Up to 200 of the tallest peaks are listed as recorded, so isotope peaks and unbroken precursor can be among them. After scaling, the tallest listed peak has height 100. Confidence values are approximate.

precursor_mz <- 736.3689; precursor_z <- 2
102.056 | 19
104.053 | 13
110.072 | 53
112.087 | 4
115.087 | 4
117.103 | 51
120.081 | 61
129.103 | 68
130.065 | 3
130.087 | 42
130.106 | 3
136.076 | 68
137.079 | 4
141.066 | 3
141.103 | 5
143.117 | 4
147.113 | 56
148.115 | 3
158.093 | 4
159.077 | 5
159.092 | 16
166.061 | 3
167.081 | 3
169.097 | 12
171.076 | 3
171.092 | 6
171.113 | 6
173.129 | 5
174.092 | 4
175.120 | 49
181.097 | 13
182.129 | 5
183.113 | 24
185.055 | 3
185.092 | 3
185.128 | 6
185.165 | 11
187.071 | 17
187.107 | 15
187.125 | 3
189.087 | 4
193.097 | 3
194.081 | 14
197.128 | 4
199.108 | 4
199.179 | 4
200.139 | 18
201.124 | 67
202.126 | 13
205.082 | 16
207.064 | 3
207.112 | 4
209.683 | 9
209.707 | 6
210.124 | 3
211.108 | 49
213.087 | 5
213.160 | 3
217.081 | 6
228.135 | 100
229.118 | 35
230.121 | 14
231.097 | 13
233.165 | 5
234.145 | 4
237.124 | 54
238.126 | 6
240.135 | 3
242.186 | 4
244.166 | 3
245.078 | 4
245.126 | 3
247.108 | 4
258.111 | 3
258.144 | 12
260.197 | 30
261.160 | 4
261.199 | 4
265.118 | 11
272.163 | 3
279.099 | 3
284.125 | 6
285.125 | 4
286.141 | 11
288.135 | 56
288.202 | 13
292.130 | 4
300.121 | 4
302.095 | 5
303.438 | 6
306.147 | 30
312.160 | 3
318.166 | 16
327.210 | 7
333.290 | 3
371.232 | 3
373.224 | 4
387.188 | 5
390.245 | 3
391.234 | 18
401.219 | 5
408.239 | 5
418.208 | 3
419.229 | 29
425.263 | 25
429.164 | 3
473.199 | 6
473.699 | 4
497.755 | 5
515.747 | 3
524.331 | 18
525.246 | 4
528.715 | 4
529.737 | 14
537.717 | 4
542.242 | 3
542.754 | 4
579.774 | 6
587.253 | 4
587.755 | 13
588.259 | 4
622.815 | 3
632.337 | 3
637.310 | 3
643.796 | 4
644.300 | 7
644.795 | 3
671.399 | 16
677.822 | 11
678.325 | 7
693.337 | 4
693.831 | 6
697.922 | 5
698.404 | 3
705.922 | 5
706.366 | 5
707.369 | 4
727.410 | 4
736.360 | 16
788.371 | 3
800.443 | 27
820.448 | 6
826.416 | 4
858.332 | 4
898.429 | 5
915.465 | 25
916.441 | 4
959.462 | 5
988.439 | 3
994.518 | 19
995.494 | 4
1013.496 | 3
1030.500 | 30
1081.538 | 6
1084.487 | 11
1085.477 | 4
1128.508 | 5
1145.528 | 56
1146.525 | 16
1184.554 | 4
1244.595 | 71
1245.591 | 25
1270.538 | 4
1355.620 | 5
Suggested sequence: VQVDDDEFVHIR
Conf.: confident, 99%
Mods: none
Elemental formula: C64H98N18O22
Mass error: +8.8 ppm
Intensity explained: 36%
Protein: Cystatin domain-containing protein (CSTB, A0ABI7XP06)
Position in protein: 57-68
Organism: Felis catus
Observed mass: 1470.723 Da
Marked peaks:
  175.12 y1
  288.20 y2
  425.26 y3
  524.33 y4
  671.40 y5
  800.44 y6
  915.47 y7
  1030.50 y8
  515.75 y8(2+)
  1145.53 y9
  1244.60 y10
  228.14 b2
  158.09 y1-NH3
  408.24 y3-NH3
  1128.51 y9-NH3
  1355.62 y11-NH3
  677.82 y11-H2O(2+)
  210.12 b2-H2O
  211.11 b2-NH3
  200.14 a2
  736.36 precursor(2+)
  102.06 imm. E
  110.07 imm. H
  112.09 imm. R-NH3
  120.08 imm. F
  678.33 y11-H2O(2+)+i
  1146.53 y9+i
  1245.59 y10+i

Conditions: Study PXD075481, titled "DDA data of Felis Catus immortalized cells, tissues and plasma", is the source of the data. Source organism: Felis catus. Sample conditions: material: brain tissue; health: healthy. The proteins were cleaved with trypsin. How were the spectra acquired? On Q Exactive HF, using HCD.